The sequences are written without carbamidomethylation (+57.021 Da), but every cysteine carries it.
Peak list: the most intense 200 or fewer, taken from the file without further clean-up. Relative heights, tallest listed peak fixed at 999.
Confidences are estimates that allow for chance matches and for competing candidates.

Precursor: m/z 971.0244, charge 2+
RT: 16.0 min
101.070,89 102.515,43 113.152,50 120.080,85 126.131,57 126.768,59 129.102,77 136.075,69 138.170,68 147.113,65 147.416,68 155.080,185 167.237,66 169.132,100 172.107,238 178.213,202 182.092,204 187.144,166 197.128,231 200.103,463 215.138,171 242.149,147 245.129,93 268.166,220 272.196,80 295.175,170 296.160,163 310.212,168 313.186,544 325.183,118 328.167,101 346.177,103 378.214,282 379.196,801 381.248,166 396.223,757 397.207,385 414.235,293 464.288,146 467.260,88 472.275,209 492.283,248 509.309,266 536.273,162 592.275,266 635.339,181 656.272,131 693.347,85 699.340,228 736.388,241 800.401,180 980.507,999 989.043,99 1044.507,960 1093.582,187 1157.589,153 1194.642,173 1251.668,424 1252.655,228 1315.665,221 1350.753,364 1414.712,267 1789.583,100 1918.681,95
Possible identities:
1. QALTIVGTLPFTYM[Oxidation]LEK - 0.99
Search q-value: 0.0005 | Measured neutral mass: 1940.034 Da | Order not shown by the fragments: Q1-A2, G7-T8, P10-T12, M14-E16
Fragment annotation: y8-CH4SO 980.507, y8 1044.507, b4-H2O 396.223, b3 313.186, b2 200.103, y11-CH4SO 1251.668, b4-NH3 397.207, b4 414.235, y12 1414.712, b5-H2O 509.309, y6-CH4SO 736.388, a2 172.107, internal-LT-H2O 197.128, y5 699.340, y11 1315.665, y4-CH4SO 472.275, b2-H2O 182.092, y5-CH4SO 635.339, y10-CH4SO 1194.642, internal-LT 215.138, b3-H2O 295.175, internal-LT-CO 187.144, b3-NH3 296.160, y4 536.273, y9 1157.589, internal-PFTYM[Oxidation] 656.272, internal-PFT 346.177, internal-PFT-H2O 328.167, internal-PF 245.129, a1 101.070, immonium F 120.080, y1-H2O 129.102, immonium Y 136.075, y1 147.113

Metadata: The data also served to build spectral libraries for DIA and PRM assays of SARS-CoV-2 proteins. The protein sample was treated with trypsin for digestion. Instrument | Orbitrap Fusion Lumos.